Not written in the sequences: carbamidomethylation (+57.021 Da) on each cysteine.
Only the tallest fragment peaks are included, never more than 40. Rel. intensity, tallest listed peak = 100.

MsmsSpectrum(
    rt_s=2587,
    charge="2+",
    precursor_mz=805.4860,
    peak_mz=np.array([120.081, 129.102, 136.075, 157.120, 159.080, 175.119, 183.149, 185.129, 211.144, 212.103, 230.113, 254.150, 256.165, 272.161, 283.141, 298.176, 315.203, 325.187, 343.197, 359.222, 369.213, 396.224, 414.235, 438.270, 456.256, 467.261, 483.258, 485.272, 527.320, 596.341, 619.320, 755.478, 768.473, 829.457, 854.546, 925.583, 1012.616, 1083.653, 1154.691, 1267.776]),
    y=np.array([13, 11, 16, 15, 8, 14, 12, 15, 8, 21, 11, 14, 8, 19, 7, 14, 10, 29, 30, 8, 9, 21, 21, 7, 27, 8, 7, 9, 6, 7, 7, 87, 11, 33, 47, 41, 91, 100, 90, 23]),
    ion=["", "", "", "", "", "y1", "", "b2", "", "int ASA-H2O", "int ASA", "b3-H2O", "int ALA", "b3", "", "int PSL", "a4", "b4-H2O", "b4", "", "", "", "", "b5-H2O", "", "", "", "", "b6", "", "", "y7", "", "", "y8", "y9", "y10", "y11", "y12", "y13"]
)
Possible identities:
  IASALAASAVPSLVLAR - very strong, 99%
Mods: none; Theoretical neutral mass: 1608.9563 Da; Neutral mass: 1608.957 Da; Specificity: one end was not made by the enzyme; Stretches of unproven order: I1-A2, P11-A16

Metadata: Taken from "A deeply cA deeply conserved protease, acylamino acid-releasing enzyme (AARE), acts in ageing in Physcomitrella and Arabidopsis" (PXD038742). Sample conditions: organism: Physcomitrella patens. The protease used was trypsin. Instrument = Q Exactive.